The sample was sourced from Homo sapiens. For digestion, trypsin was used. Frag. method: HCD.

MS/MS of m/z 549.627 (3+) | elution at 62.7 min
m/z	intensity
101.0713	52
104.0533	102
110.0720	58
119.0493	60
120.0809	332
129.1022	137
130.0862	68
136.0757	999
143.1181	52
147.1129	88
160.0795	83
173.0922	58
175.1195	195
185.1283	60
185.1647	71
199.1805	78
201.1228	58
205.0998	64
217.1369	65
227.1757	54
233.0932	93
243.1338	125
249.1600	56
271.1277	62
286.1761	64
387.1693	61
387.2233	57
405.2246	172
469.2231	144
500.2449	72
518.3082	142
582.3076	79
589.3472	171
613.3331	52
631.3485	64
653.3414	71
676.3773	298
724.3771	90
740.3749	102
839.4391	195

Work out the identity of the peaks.
104.0533 immonium M | 120.0809 immonium F | 136.0757 immonium Y | 173.0922 internal-TA | 175.1195 y(1) | 185.1283 internal-AL | 199.1805 internal-LI-CO | 205.0998 a(2) | 227.1757 internal-LI | 233.0932 b(2) | 286.1761 internal-TAL | 387.1693 b(4)-H2O | 387.2233 internal-TTAL | 405.2246 y(3)-CH4SO | 469.2231 y(3) | 518.3082 y(4)-CH4SO | 582.3076 y(4) | 589.3472 y(5)-CH4SO | 613.3331 b(6)-H2O | 631.3485 b(6) | 653.3414 y(5) | 676.3773 y(6)-CH4SO | 740.3749 y(6) | 839.4391 y(7)-CH4SO

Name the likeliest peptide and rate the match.
MTTALILYSAIFM[Oxidation]R (0.99)

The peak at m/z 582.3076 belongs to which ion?
The ion observed at m/z 582.3076 is y(4). It represents the last 4 residues (IFMR), charge 1+.

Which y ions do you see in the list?
y1, y3, y4, y5 and y6.

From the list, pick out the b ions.
b2 and b6.

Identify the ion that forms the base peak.
m/z: 136.0757 | Ion: immonium Y | Description: the immonium ion of tyrosine